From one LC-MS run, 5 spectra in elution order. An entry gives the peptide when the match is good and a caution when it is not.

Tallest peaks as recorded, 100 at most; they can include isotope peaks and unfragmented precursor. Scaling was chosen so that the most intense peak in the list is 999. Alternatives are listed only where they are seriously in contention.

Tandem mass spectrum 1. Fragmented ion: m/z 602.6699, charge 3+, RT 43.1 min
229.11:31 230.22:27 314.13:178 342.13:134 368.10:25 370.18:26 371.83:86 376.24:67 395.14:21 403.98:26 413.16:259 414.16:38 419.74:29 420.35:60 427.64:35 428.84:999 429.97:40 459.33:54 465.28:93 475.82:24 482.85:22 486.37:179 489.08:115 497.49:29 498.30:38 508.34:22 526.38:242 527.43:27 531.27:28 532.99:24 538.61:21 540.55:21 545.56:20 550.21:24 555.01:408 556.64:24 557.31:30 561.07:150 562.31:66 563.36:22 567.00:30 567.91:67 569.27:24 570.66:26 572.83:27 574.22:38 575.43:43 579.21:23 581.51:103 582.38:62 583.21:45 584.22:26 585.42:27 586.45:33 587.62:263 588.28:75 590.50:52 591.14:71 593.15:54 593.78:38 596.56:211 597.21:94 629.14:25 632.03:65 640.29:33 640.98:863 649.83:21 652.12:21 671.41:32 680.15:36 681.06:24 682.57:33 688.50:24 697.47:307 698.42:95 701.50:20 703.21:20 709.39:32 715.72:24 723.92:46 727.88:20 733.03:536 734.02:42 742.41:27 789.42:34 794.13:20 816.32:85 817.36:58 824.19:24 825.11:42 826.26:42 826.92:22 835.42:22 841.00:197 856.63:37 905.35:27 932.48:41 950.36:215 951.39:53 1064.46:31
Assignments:
- 742.41: y4
- 371.83: y4²⁺
- 856.63: y5
- 428.84: y5²⁺
- 486.37: y6²⁺
- 555.01: y7²⁺
- 640.98: y9²⁺
- 697.47: y10²⁺
- 465.28: y10³⁺
- 733.03: y11²⁺
- 489.08: y11³⁺
- 342.13: b2
- 413.16: b3
- 526.38: b4
- 597.21: b5
- 835.42: b7
- 950.36: b8
- 1064.46: b9
- 581.51: b10²⁺
- 816.32: b12²⁺
- 314.13: a2
- 414.16: b3+i
- 527.43: b4+i
- 951.39: b8+i
Peptide: C[Nethylmaleimide]LALATHDNPLK[TMT6plex]R
Confidence: 99%
Not ruled out: none
Chemical formula: C76[13C]4H133N22[15N]O22S
Error: +3.2 ppm
Explained intensity: 60%
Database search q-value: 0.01
From protein: Sarcoplasmic/endoplasmic reticulum calcium ATPase 2 (Atp2a2, O55143)
Measured neutral mass: 1804.988 Da
Order taken from the database: C1-L2, L11-K12

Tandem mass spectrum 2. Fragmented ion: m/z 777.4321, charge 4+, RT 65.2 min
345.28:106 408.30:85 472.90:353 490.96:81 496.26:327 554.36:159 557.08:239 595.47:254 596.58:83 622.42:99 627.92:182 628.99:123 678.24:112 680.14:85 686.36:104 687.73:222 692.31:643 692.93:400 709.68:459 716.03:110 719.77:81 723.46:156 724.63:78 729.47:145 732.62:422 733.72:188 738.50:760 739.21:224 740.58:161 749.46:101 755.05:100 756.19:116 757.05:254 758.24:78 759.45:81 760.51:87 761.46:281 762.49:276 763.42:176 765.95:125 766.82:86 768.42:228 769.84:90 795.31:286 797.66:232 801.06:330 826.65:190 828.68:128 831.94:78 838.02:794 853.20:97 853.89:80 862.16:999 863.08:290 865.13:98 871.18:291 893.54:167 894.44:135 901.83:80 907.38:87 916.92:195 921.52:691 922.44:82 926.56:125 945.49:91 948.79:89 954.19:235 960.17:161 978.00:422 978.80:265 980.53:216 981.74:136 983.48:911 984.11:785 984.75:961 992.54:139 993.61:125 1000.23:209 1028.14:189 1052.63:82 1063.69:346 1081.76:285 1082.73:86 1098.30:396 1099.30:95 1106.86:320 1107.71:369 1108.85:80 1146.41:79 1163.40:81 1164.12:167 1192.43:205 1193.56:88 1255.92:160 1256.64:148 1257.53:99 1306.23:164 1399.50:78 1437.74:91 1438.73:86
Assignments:
- 496.26: y4
- 595.47: y5
- 723.46: y6
- 893.54: y8
- 980.53: y9
- 490.96: y9²⁺
- 1437.74: y14
- 719.77: y14²⁺
- 862.16: y16²⁺
- 1000.23: y18²⁺
- 1081.76: y19²⁺
- 1146.41: y20²⁺
- 921.52: y22³⁺
- 345.28: b1
- 408.30: b3²⁺
- 472.90: b4²⁺
- 1107.71: b5
- 554.36: b5²⁺
- 627.92: b6²⁺
- 692.31: b7²⁺
- 757.05: b8²⁺
- 992.54: b12²⁺
- 1028.14: b13²⁺
- 1063.69: b14²⁺
- 709.68: b14³⁺
- 1106.86: b15²⁺
- 738.50: b15³⁺
- 1192.43: b17²⁺
- 838.02: b18³⁺
- 978.00: b22³⁺
- 983.48: b12-H2O²⁺
- 1098.30: b15-H2O²⁺
- 831.94: b18-H2O³⁺
- 797.66: y15²⁺ or b3-H2O
- 926.56: y17²⁺ or b4-H2O
- 596.58: y5+i
- 724.63: y6+i
- 1108.85: b5+i
- 1438.73: y14+i
Peptide: [TMT6plex]-DK[TMT6plex]LEYFEERPFAAASIGQVHLAR picked at isotope +1
Confidence: 99%
Not ruled out: none
Chemical formula: C136[13C]8H223N35[15N]2O39
Explained intensity: 51%
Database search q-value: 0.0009
From protein: Atypical kinase COQ8A, mitochondrial (Coq8a, Q60936)
Measured neutral mass: 3105.699 Da (M+1 peak)
Order taken from the database: K2-L3, P10-A12, I16-G17, H20-A22

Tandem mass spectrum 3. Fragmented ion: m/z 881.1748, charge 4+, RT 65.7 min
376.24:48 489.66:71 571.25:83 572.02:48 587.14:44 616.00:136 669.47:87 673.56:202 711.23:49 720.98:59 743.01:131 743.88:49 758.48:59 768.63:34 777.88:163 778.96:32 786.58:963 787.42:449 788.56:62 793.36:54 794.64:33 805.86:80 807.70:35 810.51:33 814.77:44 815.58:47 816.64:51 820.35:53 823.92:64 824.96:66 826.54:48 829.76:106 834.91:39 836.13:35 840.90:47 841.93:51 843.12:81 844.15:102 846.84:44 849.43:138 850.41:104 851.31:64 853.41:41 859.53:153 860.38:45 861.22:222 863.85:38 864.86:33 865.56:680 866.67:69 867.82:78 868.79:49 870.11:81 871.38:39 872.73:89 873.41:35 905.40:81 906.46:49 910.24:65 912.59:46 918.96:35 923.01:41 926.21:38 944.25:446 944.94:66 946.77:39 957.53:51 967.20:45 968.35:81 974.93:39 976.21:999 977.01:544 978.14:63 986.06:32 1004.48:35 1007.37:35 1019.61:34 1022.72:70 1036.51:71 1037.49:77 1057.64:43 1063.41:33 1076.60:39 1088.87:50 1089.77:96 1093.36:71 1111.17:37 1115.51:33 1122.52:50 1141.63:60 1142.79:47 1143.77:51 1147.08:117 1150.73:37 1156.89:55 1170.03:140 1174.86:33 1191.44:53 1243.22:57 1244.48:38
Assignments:
- 758.48: y5
- 905.40: y6
- 1036.51: y7
- 616.00: y9²⁺
- 673.56: y10²⁺
- 786.58: y12²⁺
- 844.15: y13²⁺
- 849.43: b3
- 1141.63: b5
- 571.25: b5²⁺
- 669.47: b7²⁺
- 743.01: b8²⁺
- 976.21: b12²⁺
- 829.76: b17³⁺
- 906.46: y6+i
- 1142.79: b5+i
Peptide: [TMT6plex]-YK[TMT6plex]VEYPVM[Oxidation]YSTDPEN[Deamidated]GHMFNC[Nethylmaleimide]IQR
Confidence: 90%
Not ruled out: none
Chemical formula: C151[13C]8H235N35[15N]2O47S3
Error: +5.5 ppm
Explained intensity: 33%
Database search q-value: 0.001
From protein: Glutathione S-transferase 3, mitochondrial (Mgst3, Q9CPU4)
Measured neutral mass: 3520.670 Da
Order taken from the database: Y1-V3, E4-Y5, P6-V7, Y9-T11, P13-E14, G16-H17, N20-R24

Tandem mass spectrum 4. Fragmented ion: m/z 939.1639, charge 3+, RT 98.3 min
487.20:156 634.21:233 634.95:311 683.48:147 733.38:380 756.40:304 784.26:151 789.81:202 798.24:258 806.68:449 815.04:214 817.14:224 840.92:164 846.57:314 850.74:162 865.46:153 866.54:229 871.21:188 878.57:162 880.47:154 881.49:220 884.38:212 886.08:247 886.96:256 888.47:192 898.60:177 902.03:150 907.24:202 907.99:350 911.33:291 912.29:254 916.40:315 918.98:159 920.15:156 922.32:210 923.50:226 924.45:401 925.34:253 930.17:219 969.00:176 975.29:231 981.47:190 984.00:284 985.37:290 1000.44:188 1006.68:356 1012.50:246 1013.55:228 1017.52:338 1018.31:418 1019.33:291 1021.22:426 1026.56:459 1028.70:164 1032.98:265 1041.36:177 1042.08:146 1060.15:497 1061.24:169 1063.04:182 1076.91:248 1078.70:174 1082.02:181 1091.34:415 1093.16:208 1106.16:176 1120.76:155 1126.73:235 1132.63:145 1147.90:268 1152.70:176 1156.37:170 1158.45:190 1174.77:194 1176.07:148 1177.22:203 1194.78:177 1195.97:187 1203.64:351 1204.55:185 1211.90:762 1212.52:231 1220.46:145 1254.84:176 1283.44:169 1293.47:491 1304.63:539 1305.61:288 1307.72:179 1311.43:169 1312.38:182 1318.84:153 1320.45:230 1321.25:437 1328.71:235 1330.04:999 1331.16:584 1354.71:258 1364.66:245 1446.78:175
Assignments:
- 487.20: y4
- 756.40: y13²⁺
- 806.68: y14²⁺
- 871.21: y15²⁺
- 1147.90: y19²⁺
- 1211.90: y21²⁺
- 733.38: b5
- 846.57: b6
- 1203.64: b8
- 1304.63: b9
- 1026.56: b16-H2O²⁺ or y9-NH3
- 1091.34: y18²⁺ or b17-H2O²⁺
- 1204.55: b8+i
- 1305.61: b9+i
Peptide: [TMT6plex]-YGALVIC[Nethylmaleimide]ETPEQIANLEEVGRR picked at isotope +1
Confidence: 45%
Not ruled out: [TMT6plex]-YGALVIC[Nethylmaleimide]ETPEQ[Deamidated]IANLEEVGRR (30%); [TMT6plex]-YGALVIC[Nethylmaleimide]ETPEQIAN[Deamidated]LEEVGRR (20%)
From protein: Elongation factor Ts, mitochondrial (Tsfm, Q9CZR8)
Measured neutral mass: 2814.470 Da (M+1 peak)

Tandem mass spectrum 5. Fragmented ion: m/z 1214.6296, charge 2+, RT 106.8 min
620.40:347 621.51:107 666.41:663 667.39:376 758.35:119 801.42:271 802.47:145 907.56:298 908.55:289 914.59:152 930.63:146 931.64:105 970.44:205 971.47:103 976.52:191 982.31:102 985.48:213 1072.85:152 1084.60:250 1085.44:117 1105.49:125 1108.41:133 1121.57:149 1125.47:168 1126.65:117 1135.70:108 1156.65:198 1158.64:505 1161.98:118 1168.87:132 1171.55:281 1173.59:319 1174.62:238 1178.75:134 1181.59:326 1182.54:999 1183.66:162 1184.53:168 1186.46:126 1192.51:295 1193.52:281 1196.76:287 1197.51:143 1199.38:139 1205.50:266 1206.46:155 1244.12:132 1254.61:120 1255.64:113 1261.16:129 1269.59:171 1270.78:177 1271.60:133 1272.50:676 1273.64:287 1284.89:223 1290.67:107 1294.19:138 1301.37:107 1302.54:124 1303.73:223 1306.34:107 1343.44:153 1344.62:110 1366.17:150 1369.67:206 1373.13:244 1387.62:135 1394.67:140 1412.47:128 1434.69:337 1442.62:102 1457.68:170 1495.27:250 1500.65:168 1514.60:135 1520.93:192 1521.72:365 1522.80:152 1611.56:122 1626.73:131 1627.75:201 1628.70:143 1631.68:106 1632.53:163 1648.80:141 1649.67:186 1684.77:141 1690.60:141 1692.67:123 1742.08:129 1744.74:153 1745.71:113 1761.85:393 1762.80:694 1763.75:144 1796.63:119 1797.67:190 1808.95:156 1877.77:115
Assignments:
- 801.42: y7
- 914.59: y8
- 985.48: y9
- 1173.59: y11
- 1302.54: y12
- 1648.80: y15
- 1761.85: y16
- 666.41: b4
- 907.56: b6
- 1125.47: b8
- 1254.61: b9
- 1442.62: b11
- 1626.73: b13
- 1156.65: y11-NH3
- 976.52: b7-H2O
- 1108.41: b8-NH3
- 667.39: b4+i
- 802.47: y7+i
- 1126.65: b8+i
- 1174.62: y11+i
- 1255.64: b9+i
Peptide: [TMT6plex]-FSSDLQSMETSALGLTQINR picked at isotope +1
Confidence: 99%
Not ruled out: none
Chemical formula: C100[13C]4H172N27[15N]O36S
Explained intensity: 23%
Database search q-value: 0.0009
From protein: Galectin-8 (Lgals8, Q9JL15)
Measured neutral mass: 2427.245 Da (M+1 peak)
Order taken from the database: F1-D4, S7-M8, T10-S11, G14-R20

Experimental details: The sample comes from Mus musculus. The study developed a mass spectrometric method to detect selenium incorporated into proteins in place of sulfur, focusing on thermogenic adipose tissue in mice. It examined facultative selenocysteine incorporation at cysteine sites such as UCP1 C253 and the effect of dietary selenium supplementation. Digestion enzyme: trypsin. Acquired on LTQ Orbitrap Velos with CID. Fragment m/z values are accurate only to about 0.5.